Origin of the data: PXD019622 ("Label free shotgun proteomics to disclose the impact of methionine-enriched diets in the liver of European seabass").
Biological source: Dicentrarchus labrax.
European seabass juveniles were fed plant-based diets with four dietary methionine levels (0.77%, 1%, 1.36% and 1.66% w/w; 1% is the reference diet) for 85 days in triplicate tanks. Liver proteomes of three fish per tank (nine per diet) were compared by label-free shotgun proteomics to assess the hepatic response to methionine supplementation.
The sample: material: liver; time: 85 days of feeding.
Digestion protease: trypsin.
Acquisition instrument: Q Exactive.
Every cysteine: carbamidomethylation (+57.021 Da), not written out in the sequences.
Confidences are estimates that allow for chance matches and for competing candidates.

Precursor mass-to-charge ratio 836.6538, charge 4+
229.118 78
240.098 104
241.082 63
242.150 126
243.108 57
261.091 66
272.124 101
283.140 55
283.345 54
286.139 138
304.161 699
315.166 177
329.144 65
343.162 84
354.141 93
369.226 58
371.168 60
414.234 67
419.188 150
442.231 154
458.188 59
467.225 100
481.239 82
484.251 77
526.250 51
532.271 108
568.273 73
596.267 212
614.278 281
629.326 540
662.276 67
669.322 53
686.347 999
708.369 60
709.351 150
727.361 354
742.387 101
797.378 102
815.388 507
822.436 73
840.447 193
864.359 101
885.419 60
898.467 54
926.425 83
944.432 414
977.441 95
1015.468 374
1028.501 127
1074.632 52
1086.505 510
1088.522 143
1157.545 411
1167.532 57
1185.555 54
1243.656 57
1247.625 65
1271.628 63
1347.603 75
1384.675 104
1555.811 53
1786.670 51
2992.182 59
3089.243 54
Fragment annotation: int. DL = 229.12, int. QL = 242.15, int. QN = 243.11, int. ME = 261.09, int. DGV = 272.12, b3 = 286.14, y2 = 304.16, y5^2+ = 315.17, int. GDGV = 329.14, b4 = 343.16, int. QQN = 371.17, y3 = 419.19, b5 = 458.19, int. LQQN = 484.25, y4 = 532.27, b7-18 = 596.27, b7 = 614.28, y5 = 629.33, y6-17 = 669.32, y6 = 686.35, b8-18 = 709.35, b8 = 727.36, y7-18 = 797.38, y7 = 815.39, b9-18 = 822.44, b9 = 840.45, y8-18 = 926.43, y8 = 944.43, y9 = 1015.47, b11 = 1028.50, y10 = 1086.51, y11 = 1157.55, y13 = 1384.68
Candidates, best first:
#1 GDLGDGVIIGMSSMEQLQQNLAAAEEGPLDER (secure, 99%)
Chemical formula: C138H227N39O53S2; Share of listed intensity explained: 77%; Protein match: Aldo-keto reductase family 7, member A3 (aflatoxin aldehyde reductase) (akr7a3, A0A8P4GHN6); Measured neutral mass: 3342.586 Da